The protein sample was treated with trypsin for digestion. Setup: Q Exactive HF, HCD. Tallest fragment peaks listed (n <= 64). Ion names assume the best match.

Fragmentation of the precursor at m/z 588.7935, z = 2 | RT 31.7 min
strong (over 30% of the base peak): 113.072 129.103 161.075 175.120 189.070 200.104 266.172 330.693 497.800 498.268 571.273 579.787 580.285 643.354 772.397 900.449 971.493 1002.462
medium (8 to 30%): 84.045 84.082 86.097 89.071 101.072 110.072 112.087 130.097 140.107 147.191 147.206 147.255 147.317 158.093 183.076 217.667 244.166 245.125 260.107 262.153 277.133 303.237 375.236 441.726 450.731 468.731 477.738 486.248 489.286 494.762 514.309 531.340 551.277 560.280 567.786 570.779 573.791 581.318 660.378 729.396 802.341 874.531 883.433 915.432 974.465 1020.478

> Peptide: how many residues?
10 residues long.

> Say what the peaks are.
175.120: y1; 262.153: y2; 375.236: y3; 531.340: y4; 660.378: y5; 330.693: y5²⁺; 494.762: y8²⁺; 560.280: y9²⁺; 189.070: b2; 260.107: b3; 802.341: b7; 915.432: b8; 1002.462: b9; 158.093: y1-NH3; 245.125: y2-NH3; 514.309: y4-NH3; 643.354: y5-NH3; 772.397: y6-NH3; 900.449: y7-NH3; 450.731: y7-NH3²⁺; 971.493: y8-NH3; 486.248: y8-NH3²⁺; 551.277: y9-H2O²⁺; 161.075: a2; 579.787: precursor-H2O²⁺; 580.285: precursor-NH3²⁺; 200.104: int. AQ; 84.045: immonium E-H2O; 86.097: immonium L/I; 101.072: immonium Q; 112.087: immonium R-NH3

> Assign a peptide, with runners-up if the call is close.
GMAQEERLSR
Match probability: 99%
Competing matches: none found

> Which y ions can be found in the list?
y1, y2, y3, y4, y5, y8 and y9.

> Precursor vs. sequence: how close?
Since the calculated m/z is 588.7931, the error works out to +0.6 ppm.

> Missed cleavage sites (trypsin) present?
The enzyme failed to cut after R7, giving a count of 1.

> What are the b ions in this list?
b2, b3, b7, b8 and b9.